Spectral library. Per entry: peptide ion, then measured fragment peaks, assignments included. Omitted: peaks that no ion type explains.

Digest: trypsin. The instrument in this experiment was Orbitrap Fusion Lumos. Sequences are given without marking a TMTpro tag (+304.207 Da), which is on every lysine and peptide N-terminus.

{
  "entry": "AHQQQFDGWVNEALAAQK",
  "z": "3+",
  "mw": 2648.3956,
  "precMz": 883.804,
  "productMz": [244.09, 244.11, 305.22, 315.13, 321.19, 343.16, 376.25, 385.22, 440.73, 449.25, 451.32, 485.32, 513.31, 522.78, 562.35, 571.78, 579.38, 580.29, 608.81, 641.37, 650.42, 701.84, 721.45, 742.87, 751.38, 769.43, 799.89, 808.40, 834.54, 872.92, 897.48, 899.93, 905.57, 908.44, 1044.55, 1148.66, 1159.58, 1216.61, 1247.73, 1374.69, 1402.69, 1403.69, 1501.76],
  "i": [8, 5, 11, 23, 10, 7, 16, 38, 6, 54, 88, 6, 38, 36, 19, 9, 63, 74, 96, 43, 100, 51, 91, 10, 29, 34, 10, 28, 41, 35, 22, 11, 23, 20, 11, 14, 25, 19, 6, 8, 8, 9, 6],
  "label": ["int NE", "int GW", "tag ion", "int NEA", "b3^2+", "int VNE", "b1", "b4^2+", "b5-NH3^2+", "b5^2+", "y1", "a2", "b2", "b6^2+", "y2-NH3", "b7-NH3^2+", "y2", "b7^2+", "b8^2+", "b3", "y3", "b9^2+", "y4", "b10-NH3^2+", "b10^2+", "b4", "b11-NH3^2+", "b11^2+", "y5", "b12^2+", "b5", "b13-NH3^2+", "y6", "b13^2+", "b6", "y8", "b7", "b8", "y9", "a9", "b9", "b9 13C", "b10"]
}
Match confidence: confident